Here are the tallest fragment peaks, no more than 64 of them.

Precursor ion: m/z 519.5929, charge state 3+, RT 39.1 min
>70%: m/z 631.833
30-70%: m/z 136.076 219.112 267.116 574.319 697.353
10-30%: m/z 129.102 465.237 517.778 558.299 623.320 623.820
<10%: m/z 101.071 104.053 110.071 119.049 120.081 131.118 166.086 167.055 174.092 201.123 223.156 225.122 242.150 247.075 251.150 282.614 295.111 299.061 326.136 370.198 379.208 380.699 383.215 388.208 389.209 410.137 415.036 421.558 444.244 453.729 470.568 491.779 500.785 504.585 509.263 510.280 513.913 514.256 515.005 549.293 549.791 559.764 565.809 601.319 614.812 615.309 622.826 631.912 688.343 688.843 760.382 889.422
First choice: YMDLKENQRGRF
Confidence: 0.99
Modified residues: none | Intensity explained: 72% | Bond coverage: 8 of 11 | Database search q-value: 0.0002 | Protein: Transcriptional activator protein Pur-alpha (PURA, Q00577)
Fragment matches: 166.086 y1 | 379.208 y3 | 389.209 y6²⁺ | 453.729 y7²⁺ | 517.778 y8²⁺ | 574.319 y9²⁺ | 383.215 y9³⁺ | 631.833 y10²⁺ | 421.558 y10³⁺ | 697.353 y11²⁺ | 465.237 y11³⁺ | 295.111 b2 | 410.137 b3 | 760.382 y6-NH3 | 380.699 y6-NH3²⁺ | 889.422 y7-NH3 | 509.263 y8-NH3²⁺ | 565.809 y9-NH3²⁺ | 622.826 y10-H2O²⁺ | 623.320 y10-NH3²⁺ | 688.343 y11-H2O²⁺ | 688.843 y11-NH3²⁺ | 267.116 a2 | 513.913 precursor-NH3³⁺ | 247.075 internal-MD | 101.071 immonium Q | 104.053 immonium M | 120.081 immonium F | 136.076 immonium Y | 623.820 y10-NH3²⁺ isotope

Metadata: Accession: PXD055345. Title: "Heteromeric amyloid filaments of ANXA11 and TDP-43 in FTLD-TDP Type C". Taxonomy: Homo sapiens. The sample: material: prefrontal cortex, sarkosyl-insoluble filament extract; clinical group: FTLD-TDP type C; extract: sarkosyl-insoluble, chymotrypsin digest; fraction: 4. Enzyme: chymotrypsin. Instrument = Q Exactive Plus; fragmentation = HCD.